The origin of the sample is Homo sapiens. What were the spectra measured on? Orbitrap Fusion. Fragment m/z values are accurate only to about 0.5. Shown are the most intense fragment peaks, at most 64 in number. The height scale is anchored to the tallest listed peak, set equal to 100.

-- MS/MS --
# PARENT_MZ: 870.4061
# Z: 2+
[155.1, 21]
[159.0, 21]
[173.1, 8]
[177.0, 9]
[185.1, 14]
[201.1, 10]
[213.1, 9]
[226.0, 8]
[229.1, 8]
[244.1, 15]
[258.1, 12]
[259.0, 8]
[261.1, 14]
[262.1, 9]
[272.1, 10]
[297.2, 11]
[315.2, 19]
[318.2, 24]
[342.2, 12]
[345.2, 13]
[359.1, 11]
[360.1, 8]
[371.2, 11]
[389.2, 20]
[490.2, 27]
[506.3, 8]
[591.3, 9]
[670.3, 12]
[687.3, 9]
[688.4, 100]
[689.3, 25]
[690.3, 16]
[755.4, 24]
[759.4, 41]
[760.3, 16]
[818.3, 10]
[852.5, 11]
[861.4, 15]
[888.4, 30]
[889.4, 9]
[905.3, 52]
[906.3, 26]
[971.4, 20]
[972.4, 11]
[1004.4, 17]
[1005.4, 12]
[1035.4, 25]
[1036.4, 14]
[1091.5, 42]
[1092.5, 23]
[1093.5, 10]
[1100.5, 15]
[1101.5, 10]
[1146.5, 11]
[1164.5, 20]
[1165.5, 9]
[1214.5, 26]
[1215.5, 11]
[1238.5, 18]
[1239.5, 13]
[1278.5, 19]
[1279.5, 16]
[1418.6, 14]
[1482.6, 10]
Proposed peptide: SAVGFNEM[Oxidation]EAPTTAYK[Label:13C(6)15N(2)] 99%
Source protein: Hematopoietic lineage cell-specific protein (HCLS1, P14317)
Residues: 208-223
Neutral mass: 1738.798 Da
Ions assigned: 155.1 (y1); 318.2 (y2); 389.2 (y3); 490.2 (y4); 591.3 (y5); 688.4 (y6); 759.4 (y7); 888.4 (y8); 1164.5 (y10); 1278.5 (y11); 1482.6 (y13); 159.0 (b2); 258.1 (b3); 315.2 (b4); 371.2 (y3-18); 670.3 (y6-18); 1146.5 (y10-18); 297.2 (b4-18); 687.3 (b7-18); 1035.4 (y9 or b10-17); 861.4 (precursor-18(2+)); 689.3 (y6 iso1); 760.3 (y7 iso1); 889.4 (y8 iso1); 1165.5 (y10 iso1); 1279.5 (y11 iso1)